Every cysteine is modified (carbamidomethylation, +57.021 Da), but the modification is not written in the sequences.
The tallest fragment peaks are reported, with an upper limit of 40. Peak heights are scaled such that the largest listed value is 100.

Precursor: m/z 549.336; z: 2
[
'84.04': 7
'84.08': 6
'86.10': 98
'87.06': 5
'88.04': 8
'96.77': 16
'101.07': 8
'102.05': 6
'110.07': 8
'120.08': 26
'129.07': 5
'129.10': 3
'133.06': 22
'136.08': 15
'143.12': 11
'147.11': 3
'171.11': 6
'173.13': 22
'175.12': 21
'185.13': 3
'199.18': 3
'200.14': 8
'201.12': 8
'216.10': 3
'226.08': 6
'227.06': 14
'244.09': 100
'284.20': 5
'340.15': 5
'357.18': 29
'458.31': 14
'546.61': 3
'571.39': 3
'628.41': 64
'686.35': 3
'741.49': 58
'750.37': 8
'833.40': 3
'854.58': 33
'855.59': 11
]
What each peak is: 175.12 y1, 458.31 y4, 571.39 y5, 628.41 y6, 741.49 y7, 854.58 y8, 244.09 b2, 357.18 b3, 226.08 b2-H2O, 227.06 b2-NH3, 340.15 b3-NH3, 88.04 a1, 216.10 a2, 143.12 int(IG-CO), 171.11 int(IG), 284.20 int(IIG), 84.04 Imm-Q-NH3, 86.10 Imm-L/I, 101.07 Imm-Q
Likeliest peptide: DQIIGIGLLR, 99%
Chemical formula: C49H88N14O14 | Neutral mass: 1096.657 Da | Order not shown by the fragments: D1-Q2, G7-L9

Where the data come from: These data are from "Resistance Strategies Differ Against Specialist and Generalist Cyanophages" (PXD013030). Recorded for this sample: organism: Synechococcus; treatment: cyanophage infection. Protein cleavage by trypsin. The peptide ions were fragmented by HCD; the mass spectrometer was Q Exactive.